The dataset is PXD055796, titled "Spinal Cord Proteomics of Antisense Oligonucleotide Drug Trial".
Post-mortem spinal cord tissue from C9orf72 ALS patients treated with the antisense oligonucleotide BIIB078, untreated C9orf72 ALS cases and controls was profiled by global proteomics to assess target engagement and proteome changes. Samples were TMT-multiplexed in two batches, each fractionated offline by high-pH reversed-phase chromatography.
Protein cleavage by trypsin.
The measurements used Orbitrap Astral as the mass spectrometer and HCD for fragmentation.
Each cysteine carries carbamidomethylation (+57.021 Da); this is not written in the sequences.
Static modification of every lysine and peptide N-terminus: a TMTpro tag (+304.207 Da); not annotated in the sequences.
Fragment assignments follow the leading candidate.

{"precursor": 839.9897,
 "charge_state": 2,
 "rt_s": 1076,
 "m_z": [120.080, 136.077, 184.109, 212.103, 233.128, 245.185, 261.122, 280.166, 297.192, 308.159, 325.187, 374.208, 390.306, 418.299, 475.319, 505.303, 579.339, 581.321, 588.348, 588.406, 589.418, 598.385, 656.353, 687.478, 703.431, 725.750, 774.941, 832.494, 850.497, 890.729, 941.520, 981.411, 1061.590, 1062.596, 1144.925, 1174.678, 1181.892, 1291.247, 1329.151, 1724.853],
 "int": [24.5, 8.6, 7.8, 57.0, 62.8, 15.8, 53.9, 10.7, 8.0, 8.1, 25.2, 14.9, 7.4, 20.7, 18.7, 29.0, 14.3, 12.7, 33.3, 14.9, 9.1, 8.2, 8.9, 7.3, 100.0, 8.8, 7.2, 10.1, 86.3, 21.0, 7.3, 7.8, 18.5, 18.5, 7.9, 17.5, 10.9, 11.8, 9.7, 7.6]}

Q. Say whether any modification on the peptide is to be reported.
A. No modification to report.

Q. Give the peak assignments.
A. y2 245.185 | y4 505.303 | b1 418.299 | b2 475.319 | b3 588.406 | b4 703.431 | b5 850.497 | b7 1061.590 | b8 1174.678 | b5-H2O 832.494 | a1 390.306 | int PN-CO 184.109 | int PN 212.103 | int PY-CO 233.128 | int PY 261.122 | int PNL 325.187 | int LPY 374.208 | immonium F 120.080 | immonium Y 136.077 | b7 isotope 1062.596

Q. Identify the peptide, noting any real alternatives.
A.
1) LGLDFPNLPYLI, very high, 99%